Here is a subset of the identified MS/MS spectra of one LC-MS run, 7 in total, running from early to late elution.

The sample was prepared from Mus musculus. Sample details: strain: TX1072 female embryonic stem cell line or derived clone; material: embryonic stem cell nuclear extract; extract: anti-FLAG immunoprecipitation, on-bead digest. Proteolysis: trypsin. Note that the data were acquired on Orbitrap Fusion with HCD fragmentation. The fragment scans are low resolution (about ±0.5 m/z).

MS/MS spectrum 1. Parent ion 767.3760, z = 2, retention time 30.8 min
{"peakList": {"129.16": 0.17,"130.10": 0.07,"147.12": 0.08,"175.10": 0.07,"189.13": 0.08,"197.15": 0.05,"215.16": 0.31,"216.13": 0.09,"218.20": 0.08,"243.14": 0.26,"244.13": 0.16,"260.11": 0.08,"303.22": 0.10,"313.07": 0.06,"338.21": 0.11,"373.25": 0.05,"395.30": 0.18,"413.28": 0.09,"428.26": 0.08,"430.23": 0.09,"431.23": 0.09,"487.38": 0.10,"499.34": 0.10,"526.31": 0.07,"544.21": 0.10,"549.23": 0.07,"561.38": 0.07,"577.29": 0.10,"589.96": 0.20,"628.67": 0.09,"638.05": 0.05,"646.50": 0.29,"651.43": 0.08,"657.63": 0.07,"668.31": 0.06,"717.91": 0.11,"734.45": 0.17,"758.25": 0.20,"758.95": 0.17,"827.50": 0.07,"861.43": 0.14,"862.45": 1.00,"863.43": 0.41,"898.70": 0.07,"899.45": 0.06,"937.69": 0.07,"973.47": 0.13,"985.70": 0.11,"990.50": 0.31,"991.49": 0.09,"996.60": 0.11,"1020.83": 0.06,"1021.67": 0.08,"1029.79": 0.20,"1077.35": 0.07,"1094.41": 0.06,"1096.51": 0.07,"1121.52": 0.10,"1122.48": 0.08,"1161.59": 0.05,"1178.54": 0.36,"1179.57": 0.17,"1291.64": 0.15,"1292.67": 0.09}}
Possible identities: {"EILGMQPSEMDRK": 0.99}
Formula: C63H108N18O22S2
Bonds covered: 8 of 12
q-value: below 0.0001
Fragment assignments:
129.16	y1-18
147.12	y1
215.16	a2
243.14	b2
303.22	y2
338.21	b3-18
395.30	b4-18
413.28	b4
526.31	b5-18
544.21	b5
549.23	y4
561.38	y9^2
589.96	y10^2
646.50	y11^2
758.25	precursor-18^2
862.45	y7
863.43	y7+i
973.47	y8-17
990.50	y8
991.49	y8+i
1121.52	y9
1122.48	y9+i
1161.59	y10-17
1178.54	y10
1179.57	y10+i
1291.64	y11
1292.67	y11+i

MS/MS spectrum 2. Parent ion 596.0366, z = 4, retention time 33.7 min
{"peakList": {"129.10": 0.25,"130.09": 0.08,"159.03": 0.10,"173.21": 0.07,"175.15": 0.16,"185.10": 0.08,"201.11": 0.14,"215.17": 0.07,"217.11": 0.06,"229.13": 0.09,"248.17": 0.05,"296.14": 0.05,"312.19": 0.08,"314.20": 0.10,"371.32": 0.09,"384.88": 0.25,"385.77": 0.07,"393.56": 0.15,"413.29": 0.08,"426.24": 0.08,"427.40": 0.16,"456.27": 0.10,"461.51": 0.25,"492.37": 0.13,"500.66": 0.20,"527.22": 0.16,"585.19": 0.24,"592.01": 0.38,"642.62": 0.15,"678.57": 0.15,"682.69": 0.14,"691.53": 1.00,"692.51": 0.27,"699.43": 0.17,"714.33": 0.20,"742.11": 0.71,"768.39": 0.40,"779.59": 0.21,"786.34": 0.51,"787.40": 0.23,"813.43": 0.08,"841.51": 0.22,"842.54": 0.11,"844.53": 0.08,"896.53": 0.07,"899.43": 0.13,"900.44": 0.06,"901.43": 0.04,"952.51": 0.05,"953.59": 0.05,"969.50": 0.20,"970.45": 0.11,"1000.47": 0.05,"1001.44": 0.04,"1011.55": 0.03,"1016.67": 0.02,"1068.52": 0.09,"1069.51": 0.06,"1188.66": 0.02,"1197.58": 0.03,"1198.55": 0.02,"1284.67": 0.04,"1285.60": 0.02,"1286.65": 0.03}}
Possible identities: {"RPSDENSITPSEVQQWTNHR": 0.99}
Formula: C99H153N33O36
Bonds covered: 15 of 19
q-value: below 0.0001
Fragment assignments:
129.10	a1
159.03	W immonium
175.15	y1
312.19	y2
393.56	b7^2
426.24	y3
456.27	b4
461.51	y11^3
500.66	b9^2
527.22	y4
585.19	b5
642.62	y10^2 or y16^3
691.53	y11^2
699.43	b6
742.11	y12^2
768.39	b7-18
786.34	b7
787.40	b7+i
841.51	y6
842.54	y6+i
899.43	b8
900.44	b8+i
952.51	y7-17
969.50	y7
970.45	y7+i
1000.47	b9
1001.44	b9+i
1068.52	y8
1069.51	y8+i
1197.58	y9
1198.55	y9+i
1284.67	y10
1285.60	y10+i

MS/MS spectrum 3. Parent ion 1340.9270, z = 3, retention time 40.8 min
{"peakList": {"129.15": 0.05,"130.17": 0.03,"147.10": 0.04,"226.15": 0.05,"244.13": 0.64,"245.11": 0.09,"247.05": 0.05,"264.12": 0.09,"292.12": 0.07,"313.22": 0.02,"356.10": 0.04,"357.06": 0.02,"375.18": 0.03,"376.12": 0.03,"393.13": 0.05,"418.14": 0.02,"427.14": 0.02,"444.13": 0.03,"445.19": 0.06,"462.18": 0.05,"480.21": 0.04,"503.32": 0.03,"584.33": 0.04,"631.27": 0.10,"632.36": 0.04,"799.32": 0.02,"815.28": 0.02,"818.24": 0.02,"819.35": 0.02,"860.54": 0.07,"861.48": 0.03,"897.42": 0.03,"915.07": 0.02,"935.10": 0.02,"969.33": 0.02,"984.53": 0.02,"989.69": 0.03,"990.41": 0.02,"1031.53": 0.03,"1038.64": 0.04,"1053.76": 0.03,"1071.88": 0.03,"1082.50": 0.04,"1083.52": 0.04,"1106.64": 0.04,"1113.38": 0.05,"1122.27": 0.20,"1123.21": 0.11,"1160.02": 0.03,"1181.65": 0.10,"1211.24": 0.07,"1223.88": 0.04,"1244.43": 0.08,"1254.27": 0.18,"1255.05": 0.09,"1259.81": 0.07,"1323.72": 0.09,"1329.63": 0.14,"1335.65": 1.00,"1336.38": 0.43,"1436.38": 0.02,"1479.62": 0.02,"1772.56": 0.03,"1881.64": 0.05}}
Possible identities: {"QYTSPEEIDAQLQAEKQKANEEDEQEEGGDGASGDPK": 0.90}
Formula: C164H254N46O72
Bonds covered: 10 of 36
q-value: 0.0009
Fragment assignments:
129.15	y1-18
147.10	y1
226.15	y2-18
244.13	y2
264.12	a2
292.12	b2
375.18	b3-18
376.12	b3-17
393.13	b3
418.14	b7^2
462.18	b4-18
480.21	b4
503.32	y5
631.27	y7
632.36	y7+i
1031.53	y20^2
1181.65	y33^3
1223.88	y23^2
1244.43	b11-18
1254.27	b35-17^3 or b35-18^3
1323.72	y25^2 or b23^2

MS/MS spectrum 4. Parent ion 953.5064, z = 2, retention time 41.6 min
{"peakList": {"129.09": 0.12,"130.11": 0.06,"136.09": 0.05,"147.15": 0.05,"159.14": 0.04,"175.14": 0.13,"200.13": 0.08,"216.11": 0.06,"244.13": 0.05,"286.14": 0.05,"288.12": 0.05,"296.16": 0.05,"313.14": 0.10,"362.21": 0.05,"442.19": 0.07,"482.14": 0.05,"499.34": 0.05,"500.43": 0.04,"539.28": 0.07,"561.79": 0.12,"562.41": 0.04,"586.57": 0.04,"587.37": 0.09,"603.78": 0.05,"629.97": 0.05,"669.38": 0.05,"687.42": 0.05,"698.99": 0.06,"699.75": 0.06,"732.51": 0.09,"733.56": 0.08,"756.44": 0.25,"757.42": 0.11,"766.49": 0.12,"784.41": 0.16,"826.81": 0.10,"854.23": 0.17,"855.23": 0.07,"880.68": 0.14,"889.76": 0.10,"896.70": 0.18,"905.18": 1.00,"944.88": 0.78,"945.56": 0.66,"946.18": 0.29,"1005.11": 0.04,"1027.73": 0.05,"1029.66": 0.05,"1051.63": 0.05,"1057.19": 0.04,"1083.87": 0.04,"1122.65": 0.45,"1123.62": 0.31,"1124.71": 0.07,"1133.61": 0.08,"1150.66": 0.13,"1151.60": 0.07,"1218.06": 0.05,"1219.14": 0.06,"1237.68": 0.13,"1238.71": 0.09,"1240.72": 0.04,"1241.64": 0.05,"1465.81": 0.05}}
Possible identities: {"QALEGGIDPLRPPEANTK": 0.99}
Formula: C82H136N24O28
Bonds covered: 11 of 17
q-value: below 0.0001
Fragment assignments:
129.09	y1-18
147.15	y1
200.13	b2
296.16	b3-17
313.14	b3
362.21	y3
442.19	b4
482.14	b5-17
499.34	b5
539.28	b6-17
561.79	y10^2
562.41	y5
669.38	b7
756.44	y7
757.42	y7+i
766.49	b8-18
784.41	b8
854.23	y16^2
880.68	b17^2 or y17-18^2
889.76	y17^2
944.88	precursor-18^2
1122.65	y10
1123.62	y10+i
1133.61	b11-17
1150.66	b11
1151.60	b11+i
1237.68	y11
1238.71	y11+i

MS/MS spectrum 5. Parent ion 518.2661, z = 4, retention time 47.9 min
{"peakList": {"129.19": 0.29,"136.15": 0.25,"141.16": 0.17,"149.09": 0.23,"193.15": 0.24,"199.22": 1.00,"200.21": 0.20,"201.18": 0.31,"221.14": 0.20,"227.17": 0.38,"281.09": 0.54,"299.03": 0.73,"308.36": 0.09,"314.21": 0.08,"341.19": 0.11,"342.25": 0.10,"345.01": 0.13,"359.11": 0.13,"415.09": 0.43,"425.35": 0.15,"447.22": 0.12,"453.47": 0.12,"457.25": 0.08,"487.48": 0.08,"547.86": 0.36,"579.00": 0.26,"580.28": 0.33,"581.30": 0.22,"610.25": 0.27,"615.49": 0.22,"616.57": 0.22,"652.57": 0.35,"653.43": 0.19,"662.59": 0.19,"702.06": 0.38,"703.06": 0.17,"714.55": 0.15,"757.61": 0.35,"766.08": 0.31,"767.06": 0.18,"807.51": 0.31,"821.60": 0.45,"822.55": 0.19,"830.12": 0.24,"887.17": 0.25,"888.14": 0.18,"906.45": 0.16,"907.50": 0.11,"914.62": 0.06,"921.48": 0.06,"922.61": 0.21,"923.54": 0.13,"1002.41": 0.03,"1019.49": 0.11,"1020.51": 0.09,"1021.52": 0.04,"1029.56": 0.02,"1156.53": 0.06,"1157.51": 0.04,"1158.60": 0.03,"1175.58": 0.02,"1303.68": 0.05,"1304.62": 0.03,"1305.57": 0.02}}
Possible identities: {"DIPWASFPLRPTQSDSPR": 0.90}
Formula: C93H140N26O28
Bonds covered: 6 of 17
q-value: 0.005
Fragment assignments:
201.18	a2
281.09	y5^2
341.19	y3-18
359.11	y3
457.25	y4-17
579.00	y10^2
652.57	y17^3
887.17	y8
888.14	y8+i
914.62	b8
921.48	y16^2
1156.53	y10
1157.51	y10+i

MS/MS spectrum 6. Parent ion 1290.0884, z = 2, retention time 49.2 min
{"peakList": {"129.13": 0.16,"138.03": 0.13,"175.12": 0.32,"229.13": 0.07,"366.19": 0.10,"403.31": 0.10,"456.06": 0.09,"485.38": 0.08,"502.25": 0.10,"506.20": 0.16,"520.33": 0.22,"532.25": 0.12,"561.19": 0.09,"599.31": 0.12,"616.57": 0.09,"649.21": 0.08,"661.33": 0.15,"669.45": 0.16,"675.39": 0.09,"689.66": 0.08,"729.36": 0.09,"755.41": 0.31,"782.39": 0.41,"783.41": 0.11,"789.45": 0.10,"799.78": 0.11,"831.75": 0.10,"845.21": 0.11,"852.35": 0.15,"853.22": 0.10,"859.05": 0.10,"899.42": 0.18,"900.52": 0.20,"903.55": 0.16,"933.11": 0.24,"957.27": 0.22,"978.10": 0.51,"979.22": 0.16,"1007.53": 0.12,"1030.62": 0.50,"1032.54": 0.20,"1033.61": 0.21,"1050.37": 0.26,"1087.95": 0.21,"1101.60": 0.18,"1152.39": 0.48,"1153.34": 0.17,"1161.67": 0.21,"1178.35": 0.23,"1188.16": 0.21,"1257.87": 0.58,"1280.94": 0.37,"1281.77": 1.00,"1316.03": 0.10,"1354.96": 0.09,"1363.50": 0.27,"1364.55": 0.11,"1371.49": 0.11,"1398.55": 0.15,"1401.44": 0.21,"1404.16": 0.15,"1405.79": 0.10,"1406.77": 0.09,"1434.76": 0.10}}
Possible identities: {"FEKDFDFESANAQFNKEEIDR": 0.99}
Formula: C114H163N29O40
Bonds covered: 14 of 20
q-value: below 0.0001
Fragment assignments:
175.12	y1
403.31	y3
502.25	b4-18
520.33	b4
532.25	y4
649.21	b5-18
661.33	y5
782.39	b6
783.41	b6+i
789.45	y6
899.42	y15^2
903.55	y7
1030.62	y17^2
1050.37	y8
1087.95	y18^2
1152.39	y19^2
1178.35	y9
1280.94	precursor-18^2
1281.77	precursor-17^2
1363.50	y11
1364.55	y11+i
1401.44	b12
1434.76	y12

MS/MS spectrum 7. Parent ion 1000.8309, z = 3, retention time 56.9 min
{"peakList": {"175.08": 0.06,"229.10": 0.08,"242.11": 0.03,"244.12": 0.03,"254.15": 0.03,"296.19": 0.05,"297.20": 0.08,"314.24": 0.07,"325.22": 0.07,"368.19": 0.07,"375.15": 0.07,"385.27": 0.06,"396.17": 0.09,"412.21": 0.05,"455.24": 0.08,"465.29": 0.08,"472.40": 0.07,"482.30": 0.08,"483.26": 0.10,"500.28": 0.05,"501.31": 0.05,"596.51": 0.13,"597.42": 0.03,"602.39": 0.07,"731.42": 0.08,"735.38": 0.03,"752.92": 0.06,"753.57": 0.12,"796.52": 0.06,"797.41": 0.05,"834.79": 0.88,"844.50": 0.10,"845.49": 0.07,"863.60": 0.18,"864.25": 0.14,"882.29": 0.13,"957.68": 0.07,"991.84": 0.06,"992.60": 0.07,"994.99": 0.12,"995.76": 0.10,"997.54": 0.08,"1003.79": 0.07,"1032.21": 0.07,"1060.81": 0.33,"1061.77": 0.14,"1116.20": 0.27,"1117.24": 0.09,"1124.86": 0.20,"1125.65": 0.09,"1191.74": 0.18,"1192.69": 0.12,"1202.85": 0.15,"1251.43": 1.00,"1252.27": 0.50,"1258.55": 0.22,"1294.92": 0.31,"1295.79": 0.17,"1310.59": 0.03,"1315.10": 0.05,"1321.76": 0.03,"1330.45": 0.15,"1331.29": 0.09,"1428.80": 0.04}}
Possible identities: {"GNGLASPGVQGGGGEGNSPSEPHLLETINVR": 0.99}
Formula: C125H202N40O46
Bonds covered: 18 of 30
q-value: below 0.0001
Fragment assignments:
175.08	y1
229.10	b3
325.22	b4-17
385.27	a5
396.17	b5-17
472.40	a6
482.30	b6-18
483.26	b6-17 or y4-18
500.28	b6
501.31	y4
596.51	y10^2
602.39	y5
731.42	y6
735.38	b9-18
752.92	y13^2
753.57	b9
834.79	y25^3
844.50	y7
845.49	y7+i
863.60	b10-18 or y26^3
882.29	y16^2
957.68	y8
1003.79	y19^2
1032.21	y20^2
1060.81	y21^2
1124.86	y22^2
1191.74	y10
1192.69	y10+i
1202.85	y24^2
1251.43	y25^2
1294.92	y26^2
1330.45	y27^2